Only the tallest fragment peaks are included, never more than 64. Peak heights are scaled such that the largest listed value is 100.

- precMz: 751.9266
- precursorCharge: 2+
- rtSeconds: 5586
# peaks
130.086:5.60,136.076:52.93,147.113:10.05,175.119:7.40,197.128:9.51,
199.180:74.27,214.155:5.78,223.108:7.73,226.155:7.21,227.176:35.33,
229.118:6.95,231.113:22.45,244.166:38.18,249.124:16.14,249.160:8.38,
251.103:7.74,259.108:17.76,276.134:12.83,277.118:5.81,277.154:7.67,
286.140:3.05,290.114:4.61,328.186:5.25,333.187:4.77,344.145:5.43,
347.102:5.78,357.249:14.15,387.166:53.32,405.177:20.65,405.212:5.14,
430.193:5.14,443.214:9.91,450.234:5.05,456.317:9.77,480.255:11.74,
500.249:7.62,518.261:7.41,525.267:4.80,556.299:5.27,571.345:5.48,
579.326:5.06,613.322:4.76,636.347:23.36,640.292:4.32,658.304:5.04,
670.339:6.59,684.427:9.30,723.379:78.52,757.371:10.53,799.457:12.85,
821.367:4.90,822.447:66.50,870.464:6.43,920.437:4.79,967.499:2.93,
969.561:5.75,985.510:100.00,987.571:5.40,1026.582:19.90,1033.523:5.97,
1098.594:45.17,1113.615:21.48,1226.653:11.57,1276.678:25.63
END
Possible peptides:
1. IIYSGGIDLDVLPK - near certain
Modified residues: none
Calculated monoisotopic mass: 1501.8392 Da
Explained intensity: 36%
Cleavages seen: 11 of 13
Protein: Sucrose-phosphatase (KK1_028793, A0A151S3W0)
Protein positions: 159-172
Species: Cajanus cajan
Order not shown by the fragments: G6-I7
Labelled peaks:
* 199.18 = a2
* 136.08 = imm Y
* 244.17 = y2
* 227.18 = b2
* 1276.68 = y12
* 1113.62 = y11
* 1026.58 = y10
* 357.25 = y3
* 799.46 = y7
* 147.11 = y1
* 443.21 = int(DLDV)
* 456.32 = y4
* 684.43 = y6
* 226.16 = y2-H2O
* 969.56 = y9
* 130.09 = y1-NH3
* 571.35 = y5
* 344.15 = int(DLD)
* 328.19 = int(LDV)
* 286.14 = int(GID)
Likely interfering peptide: EFQLYVSGVFTGR (2+, m/z 751.88): y1 175.12, b2 277.12, y3 333.19, b3 405.18, y4 480.26, b4 518.26, y5 579.33, y6 636.35, y7 723.38, y8 822.45, y9 985.51, y10 1098.59, y11 1226.65

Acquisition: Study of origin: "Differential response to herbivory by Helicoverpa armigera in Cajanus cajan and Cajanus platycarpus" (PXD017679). The analysed material came from Cajanus cajan. Leaf proteomes of pod borer susceptible Cajanus cajan and resistant wild relative Cajanus platycarpus are compared after Helicoverpa armigera herbivory. The design likely includes control and herbivore-fed leaves at time points such as 96 h. Conditions of this sample: material: leaf. Enzyme used for proteolysis: trypsin. Spectra from Q Exactive HF.